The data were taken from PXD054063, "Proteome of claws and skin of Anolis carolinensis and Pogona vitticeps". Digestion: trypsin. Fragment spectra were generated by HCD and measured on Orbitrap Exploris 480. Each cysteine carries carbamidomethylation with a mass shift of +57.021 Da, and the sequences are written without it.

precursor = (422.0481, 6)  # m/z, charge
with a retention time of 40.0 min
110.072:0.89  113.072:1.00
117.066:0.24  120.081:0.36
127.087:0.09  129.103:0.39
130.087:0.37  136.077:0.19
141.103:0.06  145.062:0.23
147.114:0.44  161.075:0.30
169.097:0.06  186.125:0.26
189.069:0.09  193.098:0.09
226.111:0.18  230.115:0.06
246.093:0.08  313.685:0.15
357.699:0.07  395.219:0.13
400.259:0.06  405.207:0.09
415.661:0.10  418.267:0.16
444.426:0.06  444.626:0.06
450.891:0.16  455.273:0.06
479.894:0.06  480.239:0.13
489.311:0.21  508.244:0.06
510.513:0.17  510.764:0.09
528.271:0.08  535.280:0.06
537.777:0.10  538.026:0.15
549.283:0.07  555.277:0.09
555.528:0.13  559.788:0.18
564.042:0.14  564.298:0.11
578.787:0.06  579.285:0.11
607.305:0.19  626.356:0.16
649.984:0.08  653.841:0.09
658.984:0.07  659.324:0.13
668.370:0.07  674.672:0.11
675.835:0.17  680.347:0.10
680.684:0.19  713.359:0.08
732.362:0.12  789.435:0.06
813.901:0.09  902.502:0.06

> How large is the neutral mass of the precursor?
2526.245 Da. Working: subtract the proton mass 1.00728 from the m/z, then multiply by 6.

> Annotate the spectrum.
immonium H 110.07 | a2 117.07 | immonium F 120.08 | y1-H2O 129.10 | y1-NH3 130.09 | immonium Y 136.08 | b2 145.06 | y1 147.11 | internal GM-CO 161.08 | internal GM 189.07 | internal AGT 230.12 | internal MN 246.09 | y6^2+ 313.69 | y7^2+ 395.22 | y4-H2O 400.26 | y11^3+ 405.21 | y4 418.27 | y12^3+ 450.89 | internal ARLN 455.27 | y13^3+ 479.89 | y5 489.31 | y9^2+ 528.27 | y10^2+ 578.79 | y11^2+ 607.31 | y6 626.36 | y12^2+ 675.84 | y18^3+ 680.35 | y18^3+ iso1 680.68 | y19^3+ 713.36 | y7 789.44

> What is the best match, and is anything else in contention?
  SGMNVARLNFSHGTHEYHAGTIK: 99%

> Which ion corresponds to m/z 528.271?
m/z 528.271 corresponds to y9^2+, i.e. the last 9 residues (HEYHAGTIK), charge 2+.

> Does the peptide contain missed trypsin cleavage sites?
The sequence shows 1: after R7.